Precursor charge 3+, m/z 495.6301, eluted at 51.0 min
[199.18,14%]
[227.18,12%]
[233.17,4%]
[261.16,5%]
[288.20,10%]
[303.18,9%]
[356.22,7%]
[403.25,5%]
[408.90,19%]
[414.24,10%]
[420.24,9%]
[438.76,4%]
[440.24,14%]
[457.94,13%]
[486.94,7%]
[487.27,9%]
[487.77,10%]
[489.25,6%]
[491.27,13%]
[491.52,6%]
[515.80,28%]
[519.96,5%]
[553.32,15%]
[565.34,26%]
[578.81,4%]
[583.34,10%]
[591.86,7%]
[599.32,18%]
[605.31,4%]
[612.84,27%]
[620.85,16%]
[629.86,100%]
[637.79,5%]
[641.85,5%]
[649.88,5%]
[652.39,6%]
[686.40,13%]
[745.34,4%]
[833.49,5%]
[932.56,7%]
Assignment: LLEVHQLVIHAGR
Estimated confidence: 99%
Modifications: none | Calculated mass: 1483.8623 Da | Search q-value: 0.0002 | Precursor neutral mass: 1483.868 Da
Fragment assignments:
- 199.18: a2
- 227.18: b2
- 303.18: y3
- 356.22: b3
- 420.24: y11+++
- 438.76: y8-NH3++
- 440.24: y4
- 457.94: y12+++
- 515.80: y9++
- 553.32: y5
- 565.34: y10++
- 583.34: b10-NH3++
- 591.86: b10++
- 620.85: y11-H2O++
- 629.86: y11++
- 652.39: y6
- 686.40: y12++
- 833.49: b7
- 932.56: b8

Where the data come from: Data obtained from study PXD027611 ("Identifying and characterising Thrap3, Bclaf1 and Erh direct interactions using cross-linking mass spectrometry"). Derived from Mus musculus. Sample details: strain: mouse embryonic stem cells; material: nuclear extract; treatment: DSSO cross-linking; extract: anti-ARID1A immunoprecipitation, high-pH reversed-phase fractionated. Digestion protease: trypsin. Acquired on Orbitrap Fusion Lumos with CID.